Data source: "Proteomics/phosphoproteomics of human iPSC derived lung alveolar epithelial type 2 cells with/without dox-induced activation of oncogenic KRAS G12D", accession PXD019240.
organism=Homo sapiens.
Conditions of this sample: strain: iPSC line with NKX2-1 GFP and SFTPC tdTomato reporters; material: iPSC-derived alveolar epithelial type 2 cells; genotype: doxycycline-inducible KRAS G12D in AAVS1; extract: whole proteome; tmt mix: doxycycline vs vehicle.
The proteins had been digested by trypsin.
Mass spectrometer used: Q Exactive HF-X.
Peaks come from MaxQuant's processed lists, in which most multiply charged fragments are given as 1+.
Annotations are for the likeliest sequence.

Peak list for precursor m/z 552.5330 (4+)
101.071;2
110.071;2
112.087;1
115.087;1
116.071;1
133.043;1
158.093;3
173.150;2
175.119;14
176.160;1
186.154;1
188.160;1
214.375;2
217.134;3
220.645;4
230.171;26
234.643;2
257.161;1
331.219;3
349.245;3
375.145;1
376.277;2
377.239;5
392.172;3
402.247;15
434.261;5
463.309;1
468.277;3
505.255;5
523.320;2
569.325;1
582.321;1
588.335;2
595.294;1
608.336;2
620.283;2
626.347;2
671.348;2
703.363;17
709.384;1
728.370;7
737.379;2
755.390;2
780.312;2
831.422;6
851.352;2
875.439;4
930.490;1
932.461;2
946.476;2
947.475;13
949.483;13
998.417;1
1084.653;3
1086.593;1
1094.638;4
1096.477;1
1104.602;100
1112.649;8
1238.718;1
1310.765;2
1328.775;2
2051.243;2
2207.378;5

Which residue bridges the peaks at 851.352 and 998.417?
They sit 147.065 apart, and that matches phenylalanine (F) (residue mass 147.068).

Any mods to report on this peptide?
Yes, namely a TMT 6/10/11-plex tag on the N-terminus, a TMT 6/10/11-plex tag on K6, carbamidomethylation on C10 and carbamidomethylation on C13.

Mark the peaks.
175.119 is y1 | 392.172 is y3 | 505.255 is y4 | 620.283 is y5 | 780.312 is y6 | 851.352 is y7 | 998.417 is y8 | 331.219 is b1 | 468.277 is b2 | 234.643 is b2++ | 569.325 is b3 | 626.347 is b4 | 755.390 is b5 | 1112.649 is b6 | 158.093 is y1-NH3 | 375.145 is y3-NH3 | 608.336 is b4-H2O | 737.379 is b5-H2O | 1094.638 is b6-H2O | 1084.653 is a6 | 110.071 is imm H | 112.087 is imm R-NH3 | 133.043 is imm C(cam) | 230.171 is tag ion

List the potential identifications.
[+229.1629]-THTGEK[+229.1629]PFAC[+57.0215]DIC[+57.0215]GR 99%

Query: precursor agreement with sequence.
Theory gives m/z 552.5330; the error is then 0.0 ppm.

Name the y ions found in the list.
y1, y3, y4, y5, y6, y7 and y8.